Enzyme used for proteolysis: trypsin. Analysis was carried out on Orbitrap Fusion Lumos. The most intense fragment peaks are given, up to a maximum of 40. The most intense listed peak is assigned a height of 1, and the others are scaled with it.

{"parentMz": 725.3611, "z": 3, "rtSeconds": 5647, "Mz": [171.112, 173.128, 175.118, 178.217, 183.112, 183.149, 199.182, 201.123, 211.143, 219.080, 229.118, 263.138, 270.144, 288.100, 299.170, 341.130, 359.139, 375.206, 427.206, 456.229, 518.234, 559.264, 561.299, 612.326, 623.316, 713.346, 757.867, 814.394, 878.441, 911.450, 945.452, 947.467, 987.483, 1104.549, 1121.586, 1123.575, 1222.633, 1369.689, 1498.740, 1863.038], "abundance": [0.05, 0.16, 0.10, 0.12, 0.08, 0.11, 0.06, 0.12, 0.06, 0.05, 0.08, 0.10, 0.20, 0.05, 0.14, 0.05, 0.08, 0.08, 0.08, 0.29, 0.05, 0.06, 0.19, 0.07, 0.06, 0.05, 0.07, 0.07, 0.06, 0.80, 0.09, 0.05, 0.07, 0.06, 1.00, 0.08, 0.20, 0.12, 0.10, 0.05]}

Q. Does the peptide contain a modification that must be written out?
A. Yes. Modification(s): carbamidomethylation on C15.

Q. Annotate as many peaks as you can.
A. 1121.59 (y9); 911.45 (y7); 456.23 (y7^2+); 270.14 (b3-H2O); 1222.63 (y10); 561.30 (y9^2+); 173.13 (a2); 201.12 (b2); 1369.69 (y11); 183.15 (internal PL-CO); 175.12 (y1); 1498.74 (y12); 183.11 (b2-H2O); 359.14 (internal PTC(cam)); 229.12 (internal VE); 814.39 (y6); 987.48 (y17^2+); 211.14 (internal PL); 878.44 (y15^2+); 1104.55 (y9-NH3); 171.11 (internal AV); 713.35 (y5); 219.08 (internal SM); 341.13 (internal PTC(cam)-H2O)

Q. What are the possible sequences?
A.
- VTSMSAVEFTPLPTC(cam)LQHR [almost certain]